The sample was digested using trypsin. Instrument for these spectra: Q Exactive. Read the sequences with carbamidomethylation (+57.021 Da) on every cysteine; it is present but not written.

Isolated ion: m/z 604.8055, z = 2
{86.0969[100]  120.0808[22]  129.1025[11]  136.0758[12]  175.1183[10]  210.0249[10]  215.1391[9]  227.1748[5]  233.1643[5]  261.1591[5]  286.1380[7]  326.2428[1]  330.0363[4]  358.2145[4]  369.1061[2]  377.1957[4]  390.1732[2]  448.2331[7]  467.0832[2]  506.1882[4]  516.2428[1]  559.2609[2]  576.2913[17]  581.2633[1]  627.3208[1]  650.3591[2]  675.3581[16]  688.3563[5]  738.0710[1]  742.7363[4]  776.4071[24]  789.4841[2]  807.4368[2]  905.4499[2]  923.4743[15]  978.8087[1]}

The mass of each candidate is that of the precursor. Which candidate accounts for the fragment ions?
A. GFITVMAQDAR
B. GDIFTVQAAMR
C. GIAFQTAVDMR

B, which is GDIFTVQAAMR.

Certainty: 0.99
Peaks accounted for:
mz,ion
86.10,imm(L/I)
776.41,y7
120.08,imm(F)
576.29,y5
675.36,y6
923.47,y8
175.12,y1
286.14,b3
448.23,y4
261.16,internal IF
233.16,internal IF-CO
377.20,y3
559.26,y5-NH3
516.24,b5-H2O